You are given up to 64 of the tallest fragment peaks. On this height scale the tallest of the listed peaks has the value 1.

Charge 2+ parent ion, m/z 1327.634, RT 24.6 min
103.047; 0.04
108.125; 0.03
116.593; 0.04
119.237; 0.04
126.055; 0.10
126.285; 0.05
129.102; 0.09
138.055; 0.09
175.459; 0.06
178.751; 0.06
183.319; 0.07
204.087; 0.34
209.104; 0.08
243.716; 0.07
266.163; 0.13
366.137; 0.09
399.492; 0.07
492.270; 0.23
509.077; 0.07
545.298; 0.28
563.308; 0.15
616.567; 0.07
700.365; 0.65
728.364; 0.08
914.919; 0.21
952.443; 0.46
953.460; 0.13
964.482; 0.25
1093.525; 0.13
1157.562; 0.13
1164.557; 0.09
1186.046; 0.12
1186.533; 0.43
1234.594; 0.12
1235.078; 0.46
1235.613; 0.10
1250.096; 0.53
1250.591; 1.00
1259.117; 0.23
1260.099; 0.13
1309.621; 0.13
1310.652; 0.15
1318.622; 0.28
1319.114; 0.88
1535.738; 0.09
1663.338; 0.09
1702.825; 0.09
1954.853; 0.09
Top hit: ADTLQQAVHEATGHKDHDHAAHKH
Confidence: 0.90
Modified residues: none | Elemental formula: C111H168N40O37 | Intensity explained: 57% | Bond coverage: 11 of 23 | Measured neutral mass: 2653.253 Da | Order not shown by the fragments: A1-D2, T3-A7, V8-H9, T12-D16, H17-D18, A21-H22
Explained peaks: y4 at 492.27; y5 at 563.31; y6 at 700.37; y8 at 952.44; y22++ at 1234.59; b7 at 728.36; b9 at 964.48; b10 at 1093.53; b11 at 1164.56; b16 at 1702.83; b22++ at 1186.05; b23++ at 1250.10; y2-H2O at 266.16; parent-H2O++ at 1318.62; parent-NH3++ at 1319.11; HA internal at 209.10; b23++ isotope at 1250.59

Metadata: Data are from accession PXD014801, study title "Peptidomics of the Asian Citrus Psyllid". organism=Diaphorina citri. No protease was added before measurement. The mass spectrometer used for acquisition was Orbitrap Fusion Lumos.